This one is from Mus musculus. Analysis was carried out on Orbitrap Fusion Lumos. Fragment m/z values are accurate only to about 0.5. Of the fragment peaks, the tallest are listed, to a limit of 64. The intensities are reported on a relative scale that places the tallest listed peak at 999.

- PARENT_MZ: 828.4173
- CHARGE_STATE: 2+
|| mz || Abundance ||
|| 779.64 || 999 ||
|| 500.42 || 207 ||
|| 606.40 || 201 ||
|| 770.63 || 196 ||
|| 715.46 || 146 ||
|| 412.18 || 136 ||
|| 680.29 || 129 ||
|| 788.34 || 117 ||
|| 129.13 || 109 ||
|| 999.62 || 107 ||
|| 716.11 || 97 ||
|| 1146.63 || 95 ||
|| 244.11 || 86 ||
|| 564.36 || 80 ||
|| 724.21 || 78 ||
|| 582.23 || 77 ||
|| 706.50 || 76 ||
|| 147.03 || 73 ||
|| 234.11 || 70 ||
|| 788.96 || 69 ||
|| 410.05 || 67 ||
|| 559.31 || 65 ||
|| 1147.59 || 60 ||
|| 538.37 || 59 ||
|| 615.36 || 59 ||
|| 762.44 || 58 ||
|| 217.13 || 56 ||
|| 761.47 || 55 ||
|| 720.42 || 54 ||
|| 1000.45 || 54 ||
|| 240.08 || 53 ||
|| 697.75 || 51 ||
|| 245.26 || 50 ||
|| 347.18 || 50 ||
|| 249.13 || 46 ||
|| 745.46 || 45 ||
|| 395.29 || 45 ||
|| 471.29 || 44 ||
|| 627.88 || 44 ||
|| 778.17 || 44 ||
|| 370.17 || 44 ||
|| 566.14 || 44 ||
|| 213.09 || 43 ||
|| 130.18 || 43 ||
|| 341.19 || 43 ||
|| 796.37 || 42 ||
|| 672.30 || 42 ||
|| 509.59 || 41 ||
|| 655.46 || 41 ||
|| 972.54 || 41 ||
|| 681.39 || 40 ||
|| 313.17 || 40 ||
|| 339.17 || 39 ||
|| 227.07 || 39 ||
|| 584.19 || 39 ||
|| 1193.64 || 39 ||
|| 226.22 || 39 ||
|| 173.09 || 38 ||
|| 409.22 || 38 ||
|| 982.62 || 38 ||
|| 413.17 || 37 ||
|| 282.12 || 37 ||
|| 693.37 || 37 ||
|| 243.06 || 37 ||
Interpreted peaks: p-H3PO4++ at 779.64, b10-H3PO4++ at 500.42, b6 at 606.40, b4 at 412.18, y1-H2O at 129.13, b10-H3PO4 at 999.62, y11-H3PO4 at 1146.63, b14-H3PO4++ at 706.50, y1 at 147.03, y2 at 234.11, y5 at 559.31, b7 at 762.44, y2-NH3 at 217.13, b10-H3PO4 iso1 at 1000.45, y3 at 347.18, b7-NH3 at 745.46, b4-NH3 at 395.29, y8-H3PO4 at 796.37, b4 iso1 at 413.17
Top hit: GPTRPPRPGT[+79.9663]PDLSK (secure)
Elemental formula: C68H115N22O24P; Share of listed intensity explained: 49%; Bond coverage: 7 of 14; Source protein: WD repeat-containing protein 7 (Wdr7, Q920I9); Position in protein: 917-931; Species: Mus musculus; Stretches of unproven order: G1-R4, P8-T10, P11-D12